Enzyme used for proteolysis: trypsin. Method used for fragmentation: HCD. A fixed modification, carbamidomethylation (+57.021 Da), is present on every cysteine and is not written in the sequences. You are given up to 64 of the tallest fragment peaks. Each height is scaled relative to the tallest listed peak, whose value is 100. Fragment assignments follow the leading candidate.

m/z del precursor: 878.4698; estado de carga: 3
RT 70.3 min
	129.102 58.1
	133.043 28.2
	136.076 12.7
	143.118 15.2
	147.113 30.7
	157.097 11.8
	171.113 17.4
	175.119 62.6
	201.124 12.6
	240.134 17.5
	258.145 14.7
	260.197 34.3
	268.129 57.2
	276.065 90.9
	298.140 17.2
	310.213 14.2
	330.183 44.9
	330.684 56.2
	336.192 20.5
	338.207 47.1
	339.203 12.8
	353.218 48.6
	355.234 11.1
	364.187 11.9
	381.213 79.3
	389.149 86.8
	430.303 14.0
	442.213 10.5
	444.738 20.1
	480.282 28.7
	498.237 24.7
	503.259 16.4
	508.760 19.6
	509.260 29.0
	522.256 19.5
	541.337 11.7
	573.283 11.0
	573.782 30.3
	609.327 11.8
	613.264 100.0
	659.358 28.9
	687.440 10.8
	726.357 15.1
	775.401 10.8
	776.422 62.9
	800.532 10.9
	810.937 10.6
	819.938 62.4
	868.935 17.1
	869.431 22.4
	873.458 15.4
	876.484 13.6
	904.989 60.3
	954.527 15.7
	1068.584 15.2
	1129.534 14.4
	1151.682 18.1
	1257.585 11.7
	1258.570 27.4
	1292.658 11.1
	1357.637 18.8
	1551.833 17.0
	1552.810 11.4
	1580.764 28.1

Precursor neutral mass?
The value is 2632.388 Da, the product of (m/z − 1.00728) and 3.

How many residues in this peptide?
Residues: 24.

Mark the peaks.
y(1)-H2O+ at 129.10 | imm C(cam) at 133.04 | y(1)+ at 147.11 | internal GIS-H2O at 240.13 | internal GIS at 258.15 | y(2)+ at 260.20 | a(3)+ at 310.21 | b(3)+ at 338.21 | internal LCD at 389.15 | y(4)+ at 430.30 | b(4)+ at 498.24 | y(5)-H2O+ at 541.34 | b(5)+ at 613.26 | y(6)+ at 687.44 | b(6)+ at 726.36 | y(14)++ at 776.42 | y(7)+ at 800.53 | y(15)-H2O++ at 810.94 | y(15)++ at 819.94 | y(16)++ at 876.48 | y(17)++ at 904.99 | y(18)++ at 954.53 | y(20)++ at 1068.58 | y(10)+ at 1151.68 | y(14)+ at 1551.83

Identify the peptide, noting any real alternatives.
#1 (-17.03)-QLLCDLVGISPSSEHDVLKEAVLK	0.99

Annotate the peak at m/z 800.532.
The ion observed at m/z 800.532 is y(7)+. It represents the last 7 residues (LKEAVLK), charge 1+.

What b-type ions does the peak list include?
b3, b4, b5 and b6.